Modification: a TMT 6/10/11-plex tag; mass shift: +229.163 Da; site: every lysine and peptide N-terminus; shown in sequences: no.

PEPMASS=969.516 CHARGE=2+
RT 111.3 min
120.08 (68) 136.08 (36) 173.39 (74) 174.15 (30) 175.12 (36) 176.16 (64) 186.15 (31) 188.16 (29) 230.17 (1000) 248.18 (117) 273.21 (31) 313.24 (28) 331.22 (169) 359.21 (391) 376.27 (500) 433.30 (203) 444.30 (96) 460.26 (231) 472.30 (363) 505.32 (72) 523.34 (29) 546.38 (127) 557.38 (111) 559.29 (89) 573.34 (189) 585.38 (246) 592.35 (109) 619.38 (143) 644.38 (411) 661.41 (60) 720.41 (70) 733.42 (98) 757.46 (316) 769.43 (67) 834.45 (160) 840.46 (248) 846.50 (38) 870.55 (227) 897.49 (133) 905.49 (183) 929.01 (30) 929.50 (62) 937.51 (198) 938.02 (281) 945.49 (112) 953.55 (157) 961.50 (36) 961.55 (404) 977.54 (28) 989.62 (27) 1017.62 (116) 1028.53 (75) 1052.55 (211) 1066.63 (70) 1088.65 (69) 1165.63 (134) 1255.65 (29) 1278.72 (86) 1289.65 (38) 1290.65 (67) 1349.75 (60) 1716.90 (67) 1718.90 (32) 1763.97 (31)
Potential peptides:
1. ELIM(+15.99)NDMLNWGK, probability 50%
2. ELIMNDM(+15.99)LNWGK, probability 50%
The fragments leave the site open.
Observed mass: 1937.017 Da
Explained peaks (first sequence):
120.08 (68) [none] 136.08 (36) [none] 173.39 (74) [none] 174.15 (30) [none] 175.12 (36) [none] 176.16 (64) [none] 186.15 (31) [none] 188.16 (29) [none] 230.17 (1000) [intact tag] 248.18 (117) [none] 273.21 (31) [none] 313.24 (28) [none] 331.22 (169) [a1] 359.21 (391) [b1] 376.27 (500) [y1] 433.30 (203) [y2] 444.30 (96) [a2] 460.26 (231) [none] 472.30 (363) [b2] 505.32 (72) [none] 523.34 (29) [none] 546.38 (127) [none] 557.38 (111) [a3] 559.29 (89) [none] 573.34 (189) [none] 585.38 (246) [b3] 592.35 (109) [none] 619.38 (143) [y3] 644.38 (411) [none] 661.41 (60) [none] 720.41 (70) [none] 733.42 (98) [y4] 757.46 (316) [none] 769.43 (67) [none] 834.45 (160) [none] 840.46 (248) [none] 846.50 (38) [y5] 870.55 (227) [none] 897.49 (133) [b6-CH4SO] 905.49 (183) [none] 929.01 (30) [none] 929.50 (62) [none] 937.51 (198) [precursor-CH4SO(2+)] 938.02 (281) [precursor-CH4SO(2+) M+1] 945.49 (112) [none] 953.55 (157) [none] 961.50 (36) [none] 961.55 (404) [none] 977.54 (28) [y6] 989.62 (27) [none] 1017.62 (116) [none] 1028.53 (75) [b7-CH4SO] 1052.55 (211) [none] 1066.63 (70) [none] 1088.65 (69) [none] 1165.63 (134) [none] 1255.65 (29) [b9-CH4SO] 1278.72 (86) [none] 1289.65 (38) [y9-CH4SO] 1290.65 (67) [none] 1349.75 (60) [none] 1716.90 (67) [none] 1718.90 (32) [none] 1763.97 (31) [none]

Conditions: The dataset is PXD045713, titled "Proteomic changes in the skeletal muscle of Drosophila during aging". The material is from Drosophila melanogaster. Sample details: run type: fraction series; strain: w1118; material: thorax (skeletal muscle), male; mixed conditions: age 1 week and 8 weeks; fraction: 4. The proteins underwent trypsin digestion. The fragmentation method was HCD, and the measurements were made on Orbitrap Fusion.